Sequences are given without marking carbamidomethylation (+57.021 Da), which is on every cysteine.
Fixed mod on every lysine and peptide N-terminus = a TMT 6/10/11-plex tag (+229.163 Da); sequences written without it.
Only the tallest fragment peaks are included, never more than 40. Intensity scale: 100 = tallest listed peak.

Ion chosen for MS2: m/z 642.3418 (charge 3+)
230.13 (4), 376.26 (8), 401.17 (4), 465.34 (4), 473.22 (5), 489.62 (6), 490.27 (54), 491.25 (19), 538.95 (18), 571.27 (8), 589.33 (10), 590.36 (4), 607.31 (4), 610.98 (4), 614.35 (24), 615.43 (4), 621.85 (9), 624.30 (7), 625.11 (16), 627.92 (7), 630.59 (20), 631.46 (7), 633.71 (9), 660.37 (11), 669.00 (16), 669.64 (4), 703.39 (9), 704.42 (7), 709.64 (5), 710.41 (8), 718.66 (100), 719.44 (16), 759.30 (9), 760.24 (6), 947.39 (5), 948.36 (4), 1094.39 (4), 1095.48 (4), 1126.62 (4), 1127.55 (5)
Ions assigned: 376.26 y1 +K | 490.27 y2 +N | 589.33 y3 +V | 703.39 y4 +N | 489.62 y6++ +FQ | 633.71 y9++ +VST | 660.37 b4 | 759.30 b5 +V | 947.39 b7 +ST | 1094.39 b8 +F | 669.00 b10++ +QN | 718.66 b11++ +V | 473.22 y2-NH3 | 571.27 y3-H2O | 624.30 y9-H2O++ | 465.34 b7-H2O++ | 538.95 b8-H2O++ | 491.25 y2 iso1 | 590.36 y3 iso1
Plausible peptides:
* NDSNVSTFQNVNK [confident]
Elemental formula: C76[13C]8H135N21[15N]2O28
Monoisotopic mass: 1924.0056 Da
Share of listed intensity explained: 65%
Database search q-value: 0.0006
Protein match: Oxygen-regulated protein 1 (Rp1, P56716)
Residues: 1353-1365
Species: Mus musculus
Measured neutral mass: 1924.004 Da

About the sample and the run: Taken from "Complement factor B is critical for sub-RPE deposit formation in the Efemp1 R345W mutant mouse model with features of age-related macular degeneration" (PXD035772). Sample: Mus musculus. Digestion enzyme: trypsin. Measured on Orbitrap Fusion Lumos (CID). MS2 resolution: low (0.5 m/z tolerance).